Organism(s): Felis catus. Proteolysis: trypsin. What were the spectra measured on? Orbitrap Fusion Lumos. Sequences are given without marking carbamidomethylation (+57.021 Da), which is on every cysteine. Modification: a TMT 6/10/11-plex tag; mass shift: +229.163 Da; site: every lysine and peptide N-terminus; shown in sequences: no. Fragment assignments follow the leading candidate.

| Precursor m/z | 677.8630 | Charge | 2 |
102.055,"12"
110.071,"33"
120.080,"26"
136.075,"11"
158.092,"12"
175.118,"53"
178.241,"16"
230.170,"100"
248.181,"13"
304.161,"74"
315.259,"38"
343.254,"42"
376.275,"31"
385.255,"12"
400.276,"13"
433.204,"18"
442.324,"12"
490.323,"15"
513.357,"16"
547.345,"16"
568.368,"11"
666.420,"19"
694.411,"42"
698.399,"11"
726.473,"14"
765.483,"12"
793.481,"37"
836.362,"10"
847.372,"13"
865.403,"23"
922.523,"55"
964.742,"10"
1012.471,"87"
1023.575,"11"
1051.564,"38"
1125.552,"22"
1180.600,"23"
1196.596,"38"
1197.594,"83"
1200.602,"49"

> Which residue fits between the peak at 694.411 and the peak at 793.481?
Measured gap 99.070 versus residue mass 99.068: a match to valine (V).

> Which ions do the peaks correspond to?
{"230.170": "intact tag", "1012.471": "y8", "304.161": "y2", "922.523": "b6", "175.118": "y1", "343.254": "b1", "694.411": "b4", "315.259": "a1", "1051.564": "b7", "793.481": "b5", "120.080": "Imm-F", "1180.600": "b8", "865.403": "y7", "666.420": "a4", "433.204": "y3", "547.345": "b3", "490.323": "b2", "765.483": "a5", "158.092": "y1-NH3", "102.055": "Imm-E", "1023.575": "a7"}

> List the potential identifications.
IFGFVEEER (confidence 0.99)

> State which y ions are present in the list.
y1, y2, y3, y7 and y8.

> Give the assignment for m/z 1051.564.
Ion: b7. m/z: 1051.564. Corresponds to the first 7 residues (IFGFVEE), charge 1+.